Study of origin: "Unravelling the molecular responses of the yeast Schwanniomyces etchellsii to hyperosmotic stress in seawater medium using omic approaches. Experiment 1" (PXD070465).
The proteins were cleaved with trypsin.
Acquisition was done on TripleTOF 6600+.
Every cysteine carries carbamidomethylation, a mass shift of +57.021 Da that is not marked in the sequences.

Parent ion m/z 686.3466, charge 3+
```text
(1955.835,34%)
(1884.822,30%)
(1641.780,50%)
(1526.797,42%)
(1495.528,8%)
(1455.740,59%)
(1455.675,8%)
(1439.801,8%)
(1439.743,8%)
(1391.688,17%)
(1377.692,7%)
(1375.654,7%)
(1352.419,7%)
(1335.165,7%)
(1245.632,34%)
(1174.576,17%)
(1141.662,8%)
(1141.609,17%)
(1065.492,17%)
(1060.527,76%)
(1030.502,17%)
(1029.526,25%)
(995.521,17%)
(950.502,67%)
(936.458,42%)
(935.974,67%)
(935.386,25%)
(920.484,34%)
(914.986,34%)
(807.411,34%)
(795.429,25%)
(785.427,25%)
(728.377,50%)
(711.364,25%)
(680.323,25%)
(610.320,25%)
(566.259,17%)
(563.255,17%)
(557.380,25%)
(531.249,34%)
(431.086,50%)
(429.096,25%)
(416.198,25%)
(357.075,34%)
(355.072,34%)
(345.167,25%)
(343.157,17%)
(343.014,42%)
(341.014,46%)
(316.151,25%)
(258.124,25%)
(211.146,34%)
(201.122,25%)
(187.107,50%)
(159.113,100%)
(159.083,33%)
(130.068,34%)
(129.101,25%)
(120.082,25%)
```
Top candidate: SVSAWAPIANPSTCPWGKK
P(correct): 90%
Monoisotopic mass: 2056.0200 Da
Mass error: -1.0 ppm
Explained intensity: 29%
Bonds covered: 5 of 18
Annotation: 1060.53 (y9); 1174.58 (y10); 1455.74 (y13); 728.38 (y13 2+); 1526.80 (y14); 935.97 (y17 2+); 187.11 (b2); 531.25 (b5); 129.10 (y1-H2O); 159.11 (a2)